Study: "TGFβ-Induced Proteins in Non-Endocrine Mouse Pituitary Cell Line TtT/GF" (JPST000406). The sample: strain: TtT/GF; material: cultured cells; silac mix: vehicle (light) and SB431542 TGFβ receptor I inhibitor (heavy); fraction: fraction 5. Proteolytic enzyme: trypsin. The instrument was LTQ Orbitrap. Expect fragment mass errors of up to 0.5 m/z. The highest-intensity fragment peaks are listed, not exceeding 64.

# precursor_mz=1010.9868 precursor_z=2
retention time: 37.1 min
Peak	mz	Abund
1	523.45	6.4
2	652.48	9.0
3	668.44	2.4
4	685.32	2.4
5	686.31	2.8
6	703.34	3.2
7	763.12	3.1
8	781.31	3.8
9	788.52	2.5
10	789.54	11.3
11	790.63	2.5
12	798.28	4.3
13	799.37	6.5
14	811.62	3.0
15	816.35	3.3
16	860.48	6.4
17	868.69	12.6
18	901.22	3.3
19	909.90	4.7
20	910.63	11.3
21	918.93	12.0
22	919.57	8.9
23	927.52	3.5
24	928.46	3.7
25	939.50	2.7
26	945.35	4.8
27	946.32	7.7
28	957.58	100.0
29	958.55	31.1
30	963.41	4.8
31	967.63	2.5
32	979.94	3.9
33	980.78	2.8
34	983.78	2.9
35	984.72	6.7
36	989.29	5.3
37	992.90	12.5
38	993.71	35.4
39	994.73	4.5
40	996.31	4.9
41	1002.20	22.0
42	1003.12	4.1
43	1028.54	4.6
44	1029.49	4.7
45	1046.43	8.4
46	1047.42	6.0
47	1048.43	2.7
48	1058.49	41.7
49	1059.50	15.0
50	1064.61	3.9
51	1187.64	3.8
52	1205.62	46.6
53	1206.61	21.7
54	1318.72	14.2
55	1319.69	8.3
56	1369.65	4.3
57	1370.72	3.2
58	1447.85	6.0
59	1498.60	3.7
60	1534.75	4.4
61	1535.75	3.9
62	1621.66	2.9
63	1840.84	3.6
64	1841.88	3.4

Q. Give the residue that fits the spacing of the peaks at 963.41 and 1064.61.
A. That is a gap of 101.20, so it matches threonine (T) (residue mass 101.05).

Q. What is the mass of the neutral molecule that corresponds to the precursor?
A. Neutral mass = 2 × (m/z − 1.00728) = 2019.959 Da.

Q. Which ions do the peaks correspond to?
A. 523.45 y4 | 652.48 y5 +E | 789.54 y6 +H | 860.48 y7 +A | 957.58 y8 +P | 1058.49 y9 +T | 1205.62 y10 +F | 1318.72 y11 +I | 1447.85 y12 +E | 1534.75 y13 +S | 811.62 y14^2 +S | 868.69 y15^2 +N | 918.93 y16^2 +T | 967.63 y17^2 +P | 703.34 b7 | 816.35 b8 +I | 963.41 b9 +F | 1064.61 b10 +T | 1369.65 b13 +PAH | 1498.60 b14 +E | 1840.84 b17 +ENV | 939.50 y8-H2O | 1187.64 y10-H2O | 685.32 b7-H2O | 686.31 b7-NH3 | 799.37 b8-NH3 | 1046.43 b10-H2O | 788.52 a8 | 1002.20 precursor-H2O^2 | 790.63 y6 M+1 | 958.55 y8 M+1 | 1059.50 y9 M+1 | 1206.61 y10 M+1 | 1319.69 y11 M+1 | 1370.72 b13 M+1 | 1535.75 y13 M+1 | 1841.88 b17 M+1

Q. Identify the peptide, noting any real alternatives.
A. {"SPTNSSEIFTPAHEENVR[Label:13C(6)]": 0.99}

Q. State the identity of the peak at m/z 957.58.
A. The peak at m/z 957.58 is y8: the last 8 residues (PAHEENVR), charge 1+.

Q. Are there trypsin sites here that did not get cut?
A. None present.

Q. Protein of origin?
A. Mapk-regulated corepressor-interacting protein 1 (Mcrip1, Q3UGS4), residues 21 to 38.